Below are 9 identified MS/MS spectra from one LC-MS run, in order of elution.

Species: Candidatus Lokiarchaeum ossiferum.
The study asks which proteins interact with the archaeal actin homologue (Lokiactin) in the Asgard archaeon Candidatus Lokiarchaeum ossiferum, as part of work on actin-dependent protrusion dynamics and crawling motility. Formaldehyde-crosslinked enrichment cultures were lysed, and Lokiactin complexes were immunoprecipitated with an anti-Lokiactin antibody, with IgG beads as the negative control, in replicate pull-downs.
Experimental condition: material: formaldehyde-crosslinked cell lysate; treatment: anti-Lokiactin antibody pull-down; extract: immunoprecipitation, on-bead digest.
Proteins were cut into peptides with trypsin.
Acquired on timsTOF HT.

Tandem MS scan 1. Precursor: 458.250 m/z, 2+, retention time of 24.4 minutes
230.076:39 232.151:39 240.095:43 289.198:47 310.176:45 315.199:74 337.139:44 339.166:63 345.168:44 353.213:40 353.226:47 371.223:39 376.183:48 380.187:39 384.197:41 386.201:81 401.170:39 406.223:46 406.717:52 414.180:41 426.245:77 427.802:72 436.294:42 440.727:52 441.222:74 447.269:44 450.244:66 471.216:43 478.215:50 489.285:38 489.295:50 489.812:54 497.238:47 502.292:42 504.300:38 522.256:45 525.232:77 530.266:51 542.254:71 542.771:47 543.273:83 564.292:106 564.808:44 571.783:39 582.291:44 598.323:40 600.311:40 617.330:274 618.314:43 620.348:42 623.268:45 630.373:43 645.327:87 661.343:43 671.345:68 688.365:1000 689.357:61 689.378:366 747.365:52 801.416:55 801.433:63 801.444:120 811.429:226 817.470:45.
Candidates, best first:
1. NLADNLQK - 95%
Bonds covered: 4 of 7
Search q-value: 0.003
Protein: Uncharacterized protein (NEF87_001813, A0ABY6HQB3)
Location: 100-107
Protein's organism: Candidatus Lokiarchaeum
Peak assignments:
502.292: y4
617.330: y5
688.365: y6
801.444: y7
371.223: y3-17
671.345: y6-17
471.216: internal DNLQ

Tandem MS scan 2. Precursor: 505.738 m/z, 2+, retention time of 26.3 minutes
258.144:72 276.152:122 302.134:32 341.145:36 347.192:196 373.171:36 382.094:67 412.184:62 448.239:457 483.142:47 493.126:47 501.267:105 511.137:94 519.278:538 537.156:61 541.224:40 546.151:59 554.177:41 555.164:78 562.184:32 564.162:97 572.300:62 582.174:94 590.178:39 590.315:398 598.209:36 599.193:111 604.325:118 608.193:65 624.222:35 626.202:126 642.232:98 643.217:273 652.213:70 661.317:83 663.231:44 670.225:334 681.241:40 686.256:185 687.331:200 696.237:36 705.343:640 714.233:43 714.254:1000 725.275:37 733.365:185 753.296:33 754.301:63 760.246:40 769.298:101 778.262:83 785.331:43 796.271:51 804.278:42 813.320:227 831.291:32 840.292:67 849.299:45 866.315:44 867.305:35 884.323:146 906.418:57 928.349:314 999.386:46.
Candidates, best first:
1. NYEGVIC(+57.02)R - 90%
Bonds covered: 3 of 7
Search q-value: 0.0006
Protein: L-lysine 2,3-aminomutase (NEF87_002590, A0ABY6HS13)
Location: 358-365
Protein's organism: Candidatus Lokiarchaeum
Peak assignments:
448.239: y3
604.325: y5
733.365: y6

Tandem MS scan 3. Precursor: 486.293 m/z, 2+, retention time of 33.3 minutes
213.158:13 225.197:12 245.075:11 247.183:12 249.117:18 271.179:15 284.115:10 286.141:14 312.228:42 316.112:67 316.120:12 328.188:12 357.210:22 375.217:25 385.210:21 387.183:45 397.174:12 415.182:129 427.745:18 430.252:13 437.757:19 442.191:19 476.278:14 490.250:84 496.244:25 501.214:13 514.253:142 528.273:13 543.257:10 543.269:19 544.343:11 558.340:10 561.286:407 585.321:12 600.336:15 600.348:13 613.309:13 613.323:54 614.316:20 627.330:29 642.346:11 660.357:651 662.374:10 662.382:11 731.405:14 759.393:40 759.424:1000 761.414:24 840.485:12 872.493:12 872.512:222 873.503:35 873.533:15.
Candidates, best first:
1. VLVVADEVK - 99%
Bonds covered: 6 of 8
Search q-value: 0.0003
Protein: Acetate--CoA ligase (NEF87_005086, A0ABY6HZQ2)
Location: 187-195
Protein's organism: Candidatus Lokiarchaeum
Peak assignments:
375.217: y3
490.250: y4
561.286: y5
660.357: y6
759.424: y7
872.512: y8
213.158: b2
312.228: b3
357.210: y3-18
543.269: y5-18
642.346: y6-18
427.745: y8-18^2
245.075: internal DE
286.141: internal VAD
316.112: internal ADE
385.210: internal VVAD
415.182: internal VADE

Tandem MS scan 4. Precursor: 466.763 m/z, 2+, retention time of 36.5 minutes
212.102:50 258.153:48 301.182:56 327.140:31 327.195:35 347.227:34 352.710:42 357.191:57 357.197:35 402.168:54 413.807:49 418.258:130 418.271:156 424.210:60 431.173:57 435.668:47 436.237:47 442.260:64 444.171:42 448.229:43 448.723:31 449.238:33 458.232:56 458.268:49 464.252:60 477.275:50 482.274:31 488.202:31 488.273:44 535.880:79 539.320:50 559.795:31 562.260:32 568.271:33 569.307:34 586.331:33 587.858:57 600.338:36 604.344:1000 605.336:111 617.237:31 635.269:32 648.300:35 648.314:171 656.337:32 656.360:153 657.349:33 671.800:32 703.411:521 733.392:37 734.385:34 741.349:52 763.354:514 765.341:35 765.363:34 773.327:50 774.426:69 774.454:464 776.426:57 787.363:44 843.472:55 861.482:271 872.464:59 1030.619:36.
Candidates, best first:
1. ASAVWALSK - 99%
Bonds covered: 6 of 8
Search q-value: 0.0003
Protein: HEAT repeat domain-containing protein (NEF87_001299, A0ABY6HRA4)
Location: 148-156
Protein's organism: Candidatus Lokiarchaeum
Peak assignments:
347.227: y3
418.271: y4
604.344: y5
703.411: y6
774.454: y7
861.482: y8
586.331: y5-18
843.472: y8-18
212.102: b3-18
357.191: internal AVW

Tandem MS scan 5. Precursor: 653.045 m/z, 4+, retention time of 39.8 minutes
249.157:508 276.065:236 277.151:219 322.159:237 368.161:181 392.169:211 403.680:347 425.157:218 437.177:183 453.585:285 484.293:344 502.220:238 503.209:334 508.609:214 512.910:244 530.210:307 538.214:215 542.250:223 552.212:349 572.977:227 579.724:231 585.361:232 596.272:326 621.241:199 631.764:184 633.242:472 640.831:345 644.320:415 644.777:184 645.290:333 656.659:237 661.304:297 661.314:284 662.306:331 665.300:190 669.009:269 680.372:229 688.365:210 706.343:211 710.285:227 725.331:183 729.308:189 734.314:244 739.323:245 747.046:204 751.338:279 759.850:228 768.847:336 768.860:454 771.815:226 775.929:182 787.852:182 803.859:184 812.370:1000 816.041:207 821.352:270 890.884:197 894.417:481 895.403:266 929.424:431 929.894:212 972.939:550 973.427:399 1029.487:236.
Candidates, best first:
1. YLDC(+57.02)LSAYSSQNMGHC(+57.02)HPEIVK - 99%
Bonds covered: 11 of 21
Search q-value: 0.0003
Protein: ornithine aminotransferase (NEF87_004673, A0ABY6HXY3)
Location: 42-63
Protein's organism: Candidatus Lokiarchaeum
Peak assignments:
585.361: y5
661.314: y11^2
725.331: y12^2
768.860: y13^2
512.910: y13^3
812.370: y14^2
596.272: y15^3
929.424: y16^2
972.939: y17^2
1029.487: y18^2
816.041: y21^3
277.151: b2
552.212: b4
665.300: b5
759.850: y13-18^2
803.859: y14-17^2
734.314: b6-18
249.157: a2

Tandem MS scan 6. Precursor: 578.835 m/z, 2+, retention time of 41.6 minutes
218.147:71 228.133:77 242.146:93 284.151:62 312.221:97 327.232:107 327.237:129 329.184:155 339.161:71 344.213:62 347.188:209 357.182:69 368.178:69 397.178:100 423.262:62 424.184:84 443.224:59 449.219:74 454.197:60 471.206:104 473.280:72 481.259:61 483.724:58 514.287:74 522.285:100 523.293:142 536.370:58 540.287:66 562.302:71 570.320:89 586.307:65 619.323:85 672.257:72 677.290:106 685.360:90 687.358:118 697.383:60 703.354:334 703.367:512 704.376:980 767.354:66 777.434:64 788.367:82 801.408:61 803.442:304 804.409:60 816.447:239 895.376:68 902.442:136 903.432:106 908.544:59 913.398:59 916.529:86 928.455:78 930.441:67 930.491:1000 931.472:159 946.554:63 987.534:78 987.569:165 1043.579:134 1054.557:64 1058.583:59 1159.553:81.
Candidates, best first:
1. ILNIENIEAK - 99%
Bonds covered: 7 of 9
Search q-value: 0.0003
Protein: Phosphoglycolate phosphatase (NEF87_001417, A0ABY6HQG2)
Location: 172-181
Protein's organism: Candidatus Lokiarchaeum
Peak assignments:
218.147: y2
347.188: y3
703.367: y6
816.447: y7
930.491: y8
1043.579: y9
522.285: y9^2
697.383: b6
329.184: y3-18
685.360: y6-18
570.320: p-17^2
Probably mixed in: VAALVPMTTVR, charge 2, m/z 579.34; its peaks: y6 704.376, y7 803.442, y8 916.529, y9 987.569

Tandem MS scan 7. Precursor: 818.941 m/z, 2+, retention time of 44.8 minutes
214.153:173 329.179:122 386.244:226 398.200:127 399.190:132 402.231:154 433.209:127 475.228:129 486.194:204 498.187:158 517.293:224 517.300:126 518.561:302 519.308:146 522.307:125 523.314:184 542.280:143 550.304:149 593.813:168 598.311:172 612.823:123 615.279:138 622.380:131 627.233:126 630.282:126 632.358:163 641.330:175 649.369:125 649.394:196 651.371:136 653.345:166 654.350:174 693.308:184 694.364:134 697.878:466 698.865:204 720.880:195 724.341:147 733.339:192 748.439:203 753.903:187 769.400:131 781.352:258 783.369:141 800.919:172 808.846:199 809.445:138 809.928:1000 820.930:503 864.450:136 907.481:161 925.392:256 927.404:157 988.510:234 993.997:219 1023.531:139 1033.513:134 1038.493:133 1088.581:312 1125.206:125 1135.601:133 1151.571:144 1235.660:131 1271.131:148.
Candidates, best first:
1. ELLGHVVAWETPTGK - 98%
Bonds covered: 7 of 14
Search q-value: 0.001
Protein: 50S ribosomal protein L35Ae (NEF87_004526, A0ABY6I094)
Location: 44-58
Protein's organism: Candidatus Lokiarchaeum
Peak assignments:
402.231: y4
988.510: y9
612.823: y11^2
641.330: y12^2
697.878: y13^2
550.304: b5
649.369: b6
748.439: b7
1235.660: b11
522.307: a5
809.928: p-18^2

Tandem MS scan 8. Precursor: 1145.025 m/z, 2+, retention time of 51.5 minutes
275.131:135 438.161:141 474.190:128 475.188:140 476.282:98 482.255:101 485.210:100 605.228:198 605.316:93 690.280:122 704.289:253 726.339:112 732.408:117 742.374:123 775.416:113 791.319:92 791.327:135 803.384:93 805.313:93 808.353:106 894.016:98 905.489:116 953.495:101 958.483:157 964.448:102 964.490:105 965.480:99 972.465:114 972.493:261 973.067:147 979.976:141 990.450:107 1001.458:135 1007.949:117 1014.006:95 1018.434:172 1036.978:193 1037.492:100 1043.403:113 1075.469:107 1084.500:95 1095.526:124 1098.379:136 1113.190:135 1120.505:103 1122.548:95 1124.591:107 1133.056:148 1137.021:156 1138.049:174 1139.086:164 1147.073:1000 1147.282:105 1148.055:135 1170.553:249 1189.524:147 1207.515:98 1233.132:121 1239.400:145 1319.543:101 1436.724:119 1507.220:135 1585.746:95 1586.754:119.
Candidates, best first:
1. TDEQMVSQVTSMEAFETVEK - 90%
Bonds covered: 9 of 19
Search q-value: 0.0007
Protein: Uncharacterized protein (NEF87_002841, A0ABY6HSR5)
Location: 72-91
Protein's organism: Candidatus Lokiarchaeum
Peak assignments:
605.316: y5
1170.553: y10
1585.746: y14
972.465: y17^2
1036.978: y18^2
474.190: b4
605.228: b5
704.289: b6
791.327: b7
1018.434: b9
1189.524: b11-17
1319.543: b12-18
1586.754: y14 isotope

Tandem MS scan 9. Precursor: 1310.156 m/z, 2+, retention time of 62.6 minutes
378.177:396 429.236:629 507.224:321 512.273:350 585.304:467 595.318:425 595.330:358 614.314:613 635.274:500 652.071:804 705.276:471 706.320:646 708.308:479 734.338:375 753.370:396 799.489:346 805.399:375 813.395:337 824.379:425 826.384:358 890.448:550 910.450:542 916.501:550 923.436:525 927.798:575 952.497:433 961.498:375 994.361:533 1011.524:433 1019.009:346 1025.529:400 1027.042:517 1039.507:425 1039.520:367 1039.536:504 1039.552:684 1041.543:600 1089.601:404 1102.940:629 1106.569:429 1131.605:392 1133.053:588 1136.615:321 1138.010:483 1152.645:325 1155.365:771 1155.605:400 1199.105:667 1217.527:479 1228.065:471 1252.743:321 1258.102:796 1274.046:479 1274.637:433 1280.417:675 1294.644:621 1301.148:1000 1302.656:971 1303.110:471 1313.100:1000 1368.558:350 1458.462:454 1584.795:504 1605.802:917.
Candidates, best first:
1. QLLDDGAQVVLVDTDFAIAQEC(+57.02)AK - 90%
Bonds covered: 8 of 23
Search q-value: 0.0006
Protein: SDR family oxidoreductase (NEF87_002424, A0ABY6HUL1)
Location: 34-57
Protein's organism: Candidatus Lokiarchaeum
Peak assignments:
378.177: y3
507.224: y4
635.274: y5
706.320: y6
890.448: y8
734.338: y13^2
1133.053: y21^2
1039.536: b10
1152.645: b11
824.379: b8-17
923.436: b9-17
1301.148: p-18^2